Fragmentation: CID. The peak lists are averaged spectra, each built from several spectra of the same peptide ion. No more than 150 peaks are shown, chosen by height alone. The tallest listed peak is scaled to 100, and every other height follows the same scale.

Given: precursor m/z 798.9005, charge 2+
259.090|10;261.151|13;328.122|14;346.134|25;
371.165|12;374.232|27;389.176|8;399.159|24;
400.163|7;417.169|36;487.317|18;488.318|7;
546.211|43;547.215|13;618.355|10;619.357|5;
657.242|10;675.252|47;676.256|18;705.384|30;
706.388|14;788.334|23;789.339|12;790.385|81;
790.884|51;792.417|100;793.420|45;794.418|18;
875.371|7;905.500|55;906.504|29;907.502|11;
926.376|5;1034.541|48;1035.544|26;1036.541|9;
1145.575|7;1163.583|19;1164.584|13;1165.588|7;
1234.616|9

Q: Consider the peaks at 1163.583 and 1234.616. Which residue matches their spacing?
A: They sit 71.033 apart, and that matches alanine (A) (residue mass 71.037).

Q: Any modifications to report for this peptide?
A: No.

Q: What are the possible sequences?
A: QFSAEEISSMILNK
How sure: high, 99%

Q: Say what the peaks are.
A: 792.417 y7; 905.500 y8; 1034.541 y9; 675.252 b6-NH3; 793.420 y7 13C; 546.211 b5-NH3; 417.169 b4-NH3; 705.384 y6; 906.504 y8 13C; 374.232 y3; 1035.544 y9 13C; 346.134 b3-NH3; 788.334 b7-NH3; 1163.583 y10; 487.317 y4; 676.256 b6-NH3 13C; 794.418 y7 13C2; 706.388 y6 13C; 547.215 b5-NH3 13C; 1164.584 y10 13C; 261.151 y2; 789.339 b7-NH3 13C; 907.502 y8 13C2; 259.090 int EE; 618.355 y5; 1036.541 y9 13C2; 1234.616 y11; 1165.588 y10 13C2; 1145.575 y10-H2O; 875.371 b8-NH3; 488.318 y4 13C; 619.357 y5 13C

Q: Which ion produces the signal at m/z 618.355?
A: That's y5 at m/z 618.355, in other words the last 5 residues (MILNK), charge 1+.

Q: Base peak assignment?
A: The identity of the m/z 792.417 peak is y7: the last 7 residues (SSMILNK), charge 1+.

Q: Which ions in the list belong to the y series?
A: y2, y3, y4, y5, y6, y7, y8, y9, y10 and y11.